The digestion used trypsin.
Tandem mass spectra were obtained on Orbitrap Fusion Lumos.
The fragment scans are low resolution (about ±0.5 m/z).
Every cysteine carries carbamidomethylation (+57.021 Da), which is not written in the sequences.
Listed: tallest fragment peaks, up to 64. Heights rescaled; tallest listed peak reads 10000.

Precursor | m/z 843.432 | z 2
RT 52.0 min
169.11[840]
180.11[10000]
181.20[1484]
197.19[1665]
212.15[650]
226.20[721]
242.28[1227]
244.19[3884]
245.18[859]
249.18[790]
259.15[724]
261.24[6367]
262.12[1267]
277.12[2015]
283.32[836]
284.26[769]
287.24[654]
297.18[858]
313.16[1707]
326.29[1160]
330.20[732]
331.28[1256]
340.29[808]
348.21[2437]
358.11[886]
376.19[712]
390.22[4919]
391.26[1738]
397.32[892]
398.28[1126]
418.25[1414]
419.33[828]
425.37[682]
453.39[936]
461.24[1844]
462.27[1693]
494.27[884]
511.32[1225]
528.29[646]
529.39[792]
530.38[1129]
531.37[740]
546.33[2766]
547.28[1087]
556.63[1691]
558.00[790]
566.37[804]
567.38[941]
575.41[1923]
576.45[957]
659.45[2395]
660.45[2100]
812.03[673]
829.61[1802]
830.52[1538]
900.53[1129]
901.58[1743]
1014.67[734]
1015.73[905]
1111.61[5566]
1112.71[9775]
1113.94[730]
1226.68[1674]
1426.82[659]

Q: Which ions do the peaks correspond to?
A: 244.19 y2 +PK, 331.28 y3 +S, 418.25 y4 +S, 546.33 y5 +Q, 659.45 y6 +I, 829.61 y8 +GI, 900.53 y9 +A, 1014.67 y10 +N, 1111.61 y11 +P, 556.63 y11++, 261.24 b2 +LM(ox), 390.22 b3 +E, 461.24 b4 +A, 575.41 b5 +N, 226.20 y2-H2O, 313.16 y3-H2O, 528.29 y5-H2O, 529.39 y5-NH3, 391.26 b3 M+1, 576.45 b5 M+1

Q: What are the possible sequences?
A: LM(ox)EANPNAGIIQSSPK (very high)

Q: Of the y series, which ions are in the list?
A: y2, y3, y4, y5, y6, y8, y9, y10 and y11.